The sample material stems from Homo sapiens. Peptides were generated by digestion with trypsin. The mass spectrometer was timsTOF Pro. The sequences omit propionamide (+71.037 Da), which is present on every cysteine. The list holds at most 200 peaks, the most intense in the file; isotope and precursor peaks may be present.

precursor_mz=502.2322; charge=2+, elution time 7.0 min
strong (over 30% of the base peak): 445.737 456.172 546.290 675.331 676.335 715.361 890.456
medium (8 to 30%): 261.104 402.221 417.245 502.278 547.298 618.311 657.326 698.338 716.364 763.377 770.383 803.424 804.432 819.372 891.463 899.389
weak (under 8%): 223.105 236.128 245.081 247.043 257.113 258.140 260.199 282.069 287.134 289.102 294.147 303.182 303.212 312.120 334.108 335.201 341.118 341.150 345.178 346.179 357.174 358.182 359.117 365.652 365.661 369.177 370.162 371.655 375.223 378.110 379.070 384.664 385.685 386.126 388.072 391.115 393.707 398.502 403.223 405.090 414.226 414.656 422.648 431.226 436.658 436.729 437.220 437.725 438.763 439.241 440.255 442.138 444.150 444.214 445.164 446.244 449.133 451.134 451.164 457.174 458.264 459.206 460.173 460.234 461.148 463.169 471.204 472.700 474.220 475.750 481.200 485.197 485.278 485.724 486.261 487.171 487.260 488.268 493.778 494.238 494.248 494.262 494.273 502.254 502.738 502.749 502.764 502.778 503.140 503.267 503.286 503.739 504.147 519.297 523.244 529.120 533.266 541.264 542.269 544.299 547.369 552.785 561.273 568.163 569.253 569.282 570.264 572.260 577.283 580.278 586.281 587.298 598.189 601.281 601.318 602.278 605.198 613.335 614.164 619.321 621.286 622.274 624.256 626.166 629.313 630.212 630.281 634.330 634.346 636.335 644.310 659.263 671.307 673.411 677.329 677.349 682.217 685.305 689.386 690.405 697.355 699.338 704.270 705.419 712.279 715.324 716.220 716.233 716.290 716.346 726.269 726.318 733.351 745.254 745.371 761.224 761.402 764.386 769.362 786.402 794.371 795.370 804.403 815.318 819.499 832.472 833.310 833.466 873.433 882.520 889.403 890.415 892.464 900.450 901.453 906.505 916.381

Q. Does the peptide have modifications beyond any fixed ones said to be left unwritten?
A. No, none.

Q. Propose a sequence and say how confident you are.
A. {"NCPDQDLK": "90%"}

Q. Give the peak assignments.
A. 260.199 y(2); 261.104 a(2); 289.102 b(2); 358.182 y(6)^2; 375.223 y(3); 485.278 y(4)-18; 486.261 y(4)-17; 487.260 y(4)-17 isotope; 601.281 y(5)-17; 618.311 y(5); 697.355 y(6)-18; 698.338 y(6)-17; 699.338 y(6)-17 isotope; 715.361 y(6); 889.403 y(7)

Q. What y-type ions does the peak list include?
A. y2, y3, y5, y6 and y7.